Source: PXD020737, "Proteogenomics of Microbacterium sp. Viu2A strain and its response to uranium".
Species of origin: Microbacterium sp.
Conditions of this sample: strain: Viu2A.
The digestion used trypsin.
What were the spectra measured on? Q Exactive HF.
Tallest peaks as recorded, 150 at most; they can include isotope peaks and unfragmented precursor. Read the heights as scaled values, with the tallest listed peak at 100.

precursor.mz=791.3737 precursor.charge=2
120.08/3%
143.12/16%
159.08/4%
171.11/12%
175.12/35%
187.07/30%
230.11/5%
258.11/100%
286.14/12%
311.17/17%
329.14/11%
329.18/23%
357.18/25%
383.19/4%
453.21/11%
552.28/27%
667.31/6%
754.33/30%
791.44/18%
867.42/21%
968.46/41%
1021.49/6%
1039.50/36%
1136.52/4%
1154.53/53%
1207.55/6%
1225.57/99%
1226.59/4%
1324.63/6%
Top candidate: ADAVADATLSDVYDR 0.99
Chemical formula: C66H104N18O27
Precursor mass error: +0.6 ppm
Explained intensity: 91%
Backbone bonds with an ion: 12 of 14
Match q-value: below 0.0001
Source protein: Tryptophan--tRNA ligase (trpS, A0AAJ5VDB3)
Measured neutral mass: 1580.733 Da
Stretches of unproven order: A1-D2, Y13-D14
Peak assignments:
175.12  y1 +R
453.21  y3 +YD
552.28  y4 +V
667.31  y5 +D
754.33  y6 +S
867.42  y7 +L
968.46  y8 +T
1039.50  y9 +A
1154.53  y10 +D
1225.57  y11 +A
1324.63  y12 +V
187.07  b2 +AD
258.11  b3 +A
357.18  b4 +V
1021.49  y9-H2O
1136.52  y10-H2O
1207.55  y11-H2O
159.08  a2
230.11  a3
329.18  a4
143.12  int. AV-CO
171.11  int. AV
286.14  int. DAV